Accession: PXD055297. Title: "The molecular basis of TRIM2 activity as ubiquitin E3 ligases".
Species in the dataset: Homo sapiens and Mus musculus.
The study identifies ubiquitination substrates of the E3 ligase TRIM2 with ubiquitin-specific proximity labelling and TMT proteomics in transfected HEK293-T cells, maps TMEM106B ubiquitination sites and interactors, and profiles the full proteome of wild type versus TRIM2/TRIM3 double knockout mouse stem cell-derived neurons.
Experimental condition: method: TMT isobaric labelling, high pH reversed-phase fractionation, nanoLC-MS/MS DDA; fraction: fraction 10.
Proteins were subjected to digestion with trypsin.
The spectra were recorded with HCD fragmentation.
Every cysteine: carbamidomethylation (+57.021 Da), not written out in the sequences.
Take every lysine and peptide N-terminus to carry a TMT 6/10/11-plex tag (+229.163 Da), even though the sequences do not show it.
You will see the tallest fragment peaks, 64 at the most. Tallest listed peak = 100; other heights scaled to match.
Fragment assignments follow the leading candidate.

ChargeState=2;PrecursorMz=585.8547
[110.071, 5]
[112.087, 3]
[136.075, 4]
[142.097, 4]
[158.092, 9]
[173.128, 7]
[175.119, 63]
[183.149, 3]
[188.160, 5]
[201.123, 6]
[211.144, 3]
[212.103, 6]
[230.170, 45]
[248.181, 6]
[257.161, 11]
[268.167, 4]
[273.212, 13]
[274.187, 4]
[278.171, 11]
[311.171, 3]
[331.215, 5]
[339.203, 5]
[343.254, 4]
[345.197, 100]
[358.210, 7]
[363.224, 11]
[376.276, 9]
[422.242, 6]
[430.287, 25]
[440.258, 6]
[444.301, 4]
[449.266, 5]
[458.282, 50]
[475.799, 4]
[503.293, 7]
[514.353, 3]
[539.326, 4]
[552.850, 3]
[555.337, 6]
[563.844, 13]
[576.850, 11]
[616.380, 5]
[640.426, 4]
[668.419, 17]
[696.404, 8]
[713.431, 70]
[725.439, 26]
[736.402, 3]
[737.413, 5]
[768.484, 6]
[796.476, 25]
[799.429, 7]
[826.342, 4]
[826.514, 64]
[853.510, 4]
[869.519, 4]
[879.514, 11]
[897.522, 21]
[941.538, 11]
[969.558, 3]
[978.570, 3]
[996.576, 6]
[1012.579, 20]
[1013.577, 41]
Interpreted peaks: 175.12 is y1, 274.19 is y2, 503.29 is y5, 616.38 is y6, 713.43 is y7, 826.51 is y8, 345.20 is b1, 458.28 is b2, 555.34 is b3, 668.42 is b4, 725.44 is b5, 796.48 is b6, 897.52 is b7, 158.09 is y1-NH3, 257.16 is y2-NH3, 358.21 is y3-NH3, 696.40 is y7-NH3, 879.51 is b7-H2O, 430.29 is a2, 640.43 is a4, 768.48 is a6, 576.85 is prec-H2O²⁺, 173.13 is int TV-CO, 183.15 is int IP-CO, 201.12 is int TV, 211.14 is int IP, 268.17 is int PLG, 339.20 is int PLGA, 112.09 is imm. R-NH3, 230.17 is tag ion
Peptide matches:
1. DIPLGATVR, 0.99
PTMs: only the fixed ones
Monoisotopic mass: 1169.6971 Da
Mass error: -1.9 ppm
Explained intensity: 72%
Bond coverage: 8 of 8
Measured neutral mass: 1169.695 Da